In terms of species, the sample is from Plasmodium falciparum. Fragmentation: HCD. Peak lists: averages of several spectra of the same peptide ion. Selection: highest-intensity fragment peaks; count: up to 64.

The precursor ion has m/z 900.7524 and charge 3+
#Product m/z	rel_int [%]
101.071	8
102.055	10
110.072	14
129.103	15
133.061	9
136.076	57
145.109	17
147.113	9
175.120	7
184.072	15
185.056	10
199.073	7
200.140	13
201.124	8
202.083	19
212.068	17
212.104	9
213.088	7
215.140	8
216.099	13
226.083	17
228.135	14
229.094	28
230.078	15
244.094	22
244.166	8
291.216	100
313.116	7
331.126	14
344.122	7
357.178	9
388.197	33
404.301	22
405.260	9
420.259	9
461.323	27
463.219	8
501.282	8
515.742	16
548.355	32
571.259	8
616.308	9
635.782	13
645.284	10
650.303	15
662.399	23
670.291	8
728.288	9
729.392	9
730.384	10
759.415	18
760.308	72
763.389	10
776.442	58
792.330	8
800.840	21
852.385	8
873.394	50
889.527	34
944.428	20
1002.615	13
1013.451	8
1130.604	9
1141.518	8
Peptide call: [iTRAQ4plex]-DQPC[Carbamidomethyl]DIAS[Phospho]QESNELINNSGIK[iTRAQ4plex], highly likely, 95%
Theoretical neutral mass: 2699.2353 Da; Intensity explained: 65%; Bond coverage: 13 of 20; Residues whose order the peaks leave open: D1-Q2, P3-C4, S8-E13
Peak identities:
m/z 291.22: y1 +K[iTRAQ4plex]
m/z 404.30: y2 +I
m/z 461.32: y3 +G
m/z 548.36: y4 +S
m/z 662.40: y5 +N
m/z 776.44: y6 +N
m/z 889.53: y7 +I
m/z 1002.62: y8 +L
m/z 388.20: b2 +[iTRAQ4plex]-DQ
m/z 645.28: b4 +PC[Carbamidomethyl]
m/z 760.31: b5 +D
m/z 873.39: b6 +I
m/z 944.43: b7 +A
m/z 759.42: y6-NH3
m/z 1013.45: b8-H3PO4
m/z 1141.52: b9-H3PO4
m/z 184.07: int SN-H2O
m/z 200.14: int IN-CO
m/z 202.08: int SN
m/z 216.10: int NE-CO
m/z 226.08: int NE-H2O
m/z 228.14: int IN
m/z 229.09: int NN
m/z 244.09: int NE
m/z 313.12: int ESN-H2O
m/z 331.13: int ESN
m/z 357.18: int NEL
m/z 101.07: Q immonium
m/z 102.06: E immonium
m/z 145.11: cleaved tag